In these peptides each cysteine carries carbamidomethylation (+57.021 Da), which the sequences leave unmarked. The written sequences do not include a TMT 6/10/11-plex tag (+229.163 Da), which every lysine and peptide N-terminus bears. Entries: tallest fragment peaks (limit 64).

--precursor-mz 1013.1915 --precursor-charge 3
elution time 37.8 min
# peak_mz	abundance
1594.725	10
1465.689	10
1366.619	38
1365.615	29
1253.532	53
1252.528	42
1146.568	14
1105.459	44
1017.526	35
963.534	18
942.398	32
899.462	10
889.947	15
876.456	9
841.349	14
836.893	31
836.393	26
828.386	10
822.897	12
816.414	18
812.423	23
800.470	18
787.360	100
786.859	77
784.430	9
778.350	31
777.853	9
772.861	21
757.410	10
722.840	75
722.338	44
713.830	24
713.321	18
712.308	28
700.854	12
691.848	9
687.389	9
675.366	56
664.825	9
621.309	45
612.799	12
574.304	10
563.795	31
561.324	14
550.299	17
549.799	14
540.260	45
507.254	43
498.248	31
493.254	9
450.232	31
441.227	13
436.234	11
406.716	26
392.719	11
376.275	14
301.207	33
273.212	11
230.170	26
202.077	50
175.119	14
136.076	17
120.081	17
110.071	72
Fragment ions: 376.28 y1 +K; 757.41 y4 +SYM; 1017.53 y6 +PY; 1146.57 y7 +E; 574.30 b3 +QTD; 687.39 b4 +L; 800.47 b5 +I; 963.53 b6 +Y; 816.41 b13++; 889.95 b14++ +F; 700.85 b11-H2O++; 110.07 immonium H; 120.08 immonium F; 136.08 immonium Y; 230.17 tag ion
Possible sequences:
1. QTDLIYHSGSSVNFIEPYSYMK	85%
2. another sequence or form	15%
Modifications: only the fixed ones; Mass error: +7.2 ppm; Intensity explained: 18%; Cleavages seen: 10 of 21; Protein: Amino acid adenylation domain-containing protein (EU348_18460, A0A411DRQ5); Location: 751-772

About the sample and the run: Sampled organism(s): Chryseobacterium sp. P567. The peptides result from digestion with trypsin. The instrument in this experiment was Orbitrap Exploris 480; ions were fragmented by HCD.